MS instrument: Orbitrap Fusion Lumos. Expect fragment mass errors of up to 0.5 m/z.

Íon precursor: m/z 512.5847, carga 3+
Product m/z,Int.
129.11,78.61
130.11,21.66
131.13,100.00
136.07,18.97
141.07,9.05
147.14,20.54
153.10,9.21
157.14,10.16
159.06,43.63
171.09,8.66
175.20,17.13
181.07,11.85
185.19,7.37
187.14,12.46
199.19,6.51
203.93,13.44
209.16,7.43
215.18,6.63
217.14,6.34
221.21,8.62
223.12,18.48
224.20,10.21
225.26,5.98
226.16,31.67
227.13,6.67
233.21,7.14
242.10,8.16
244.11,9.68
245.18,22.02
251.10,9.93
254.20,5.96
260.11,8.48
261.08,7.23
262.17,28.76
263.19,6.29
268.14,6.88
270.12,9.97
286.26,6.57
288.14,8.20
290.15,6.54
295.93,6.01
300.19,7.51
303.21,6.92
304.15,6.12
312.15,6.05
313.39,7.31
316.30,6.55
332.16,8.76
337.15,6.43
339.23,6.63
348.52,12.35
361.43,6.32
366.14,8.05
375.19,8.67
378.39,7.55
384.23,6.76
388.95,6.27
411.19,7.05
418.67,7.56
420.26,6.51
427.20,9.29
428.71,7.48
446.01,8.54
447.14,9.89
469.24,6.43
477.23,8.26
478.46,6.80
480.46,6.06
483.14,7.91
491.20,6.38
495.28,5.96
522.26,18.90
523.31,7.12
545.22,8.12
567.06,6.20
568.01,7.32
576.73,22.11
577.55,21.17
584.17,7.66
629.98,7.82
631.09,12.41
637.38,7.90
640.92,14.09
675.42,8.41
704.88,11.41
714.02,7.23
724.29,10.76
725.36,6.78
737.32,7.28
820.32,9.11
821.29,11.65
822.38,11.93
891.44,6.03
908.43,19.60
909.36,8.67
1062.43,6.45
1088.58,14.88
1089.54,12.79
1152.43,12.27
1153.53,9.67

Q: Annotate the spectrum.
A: 147.14 [y1], 262.17 [y2], 375.19 [y3], 522.26 [y4], 637.38 [y5], 724.29 [y6], 821.29 [y7], 411.19 [y7^2], 908.43 [y8], 1152.43 [y10], 576.73 [y10^2], 640.92 [y11^2], 159.06 [b2], 384.23 [b4], 129.11 [y1-H2O], 244.11 [y2-H2O], 891.44 [y8-NH3], 141.07 [b2-H2O], 366.14 [b4-H2O], 131.13 [a2], 523.31 [y4+i], 909.36 [y8+i], 1153.53 [y10+i]

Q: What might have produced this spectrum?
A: SAPKPM(ox)SPSDFLDK, probability 0.99